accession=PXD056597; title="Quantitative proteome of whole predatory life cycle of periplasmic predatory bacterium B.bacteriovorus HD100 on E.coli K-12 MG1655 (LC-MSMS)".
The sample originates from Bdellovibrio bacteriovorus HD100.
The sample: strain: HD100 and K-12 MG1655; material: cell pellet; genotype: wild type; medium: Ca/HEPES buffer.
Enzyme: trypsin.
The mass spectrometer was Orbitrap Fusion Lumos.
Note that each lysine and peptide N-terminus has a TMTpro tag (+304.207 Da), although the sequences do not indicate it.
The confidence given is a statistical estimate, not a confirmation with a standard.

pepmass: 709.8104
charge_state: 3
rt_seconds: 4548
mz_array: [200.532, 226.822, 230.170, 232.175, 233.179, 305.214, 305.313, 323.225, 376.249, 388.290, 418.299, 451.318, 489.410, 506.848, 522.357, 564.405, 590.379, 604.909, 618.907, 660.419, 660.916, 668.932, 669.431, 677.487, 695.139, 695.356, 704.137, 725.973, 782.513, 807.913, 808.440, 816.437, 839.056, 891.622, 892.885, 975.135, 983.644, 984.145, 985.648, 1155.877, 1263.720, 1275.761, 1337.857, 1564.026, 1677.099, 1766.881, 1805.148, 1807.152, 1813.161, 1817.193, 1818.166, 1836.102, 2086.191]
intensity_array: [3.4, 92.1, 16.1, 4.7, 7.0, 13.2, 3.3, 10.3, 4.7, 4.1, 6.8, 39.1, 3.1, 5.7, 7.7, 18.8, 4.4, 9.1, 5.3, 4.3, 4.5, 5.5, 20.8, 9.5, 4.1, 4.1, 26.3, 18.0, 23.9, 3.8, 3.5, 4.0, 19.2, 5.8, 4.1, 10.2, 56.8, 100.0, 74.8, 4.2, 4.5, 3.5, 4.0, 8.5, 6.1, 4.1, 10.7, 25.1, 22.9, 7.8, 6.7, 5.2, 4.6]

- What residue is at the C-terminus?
  Lysine (K)

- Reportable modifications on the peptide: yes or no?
  None.

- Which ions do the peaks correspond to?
  305.214 is intact tag, 451.318 is y1, 564.405 is y2, 618.907 is b5++, 660.419 is b6-H2O++, 660.916 is b6-NH3++, 669.431 is b6++, 677.487 is y3, 704.137 is parent-NH3+++, 725.973 is b7++, 782.513 is b8++, 839.056 is b9++, 891.622 is y5, 1337.857 is b6, 1564.026 is b8, 1677.099 is b9

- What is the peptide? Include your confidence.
  RKFPVTILLK (95%)

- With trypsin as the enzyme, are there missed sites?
  Missed after R1 and K2; count 2.

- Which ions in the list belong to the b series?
  b5, b6, b7, b8 and b9.

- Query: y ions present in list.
  y1, y2, y3 and y5.

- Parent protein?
  DNA-directed RNA polymerase subunit beta (rpoB, Q6MJ09), residues 220 to 229.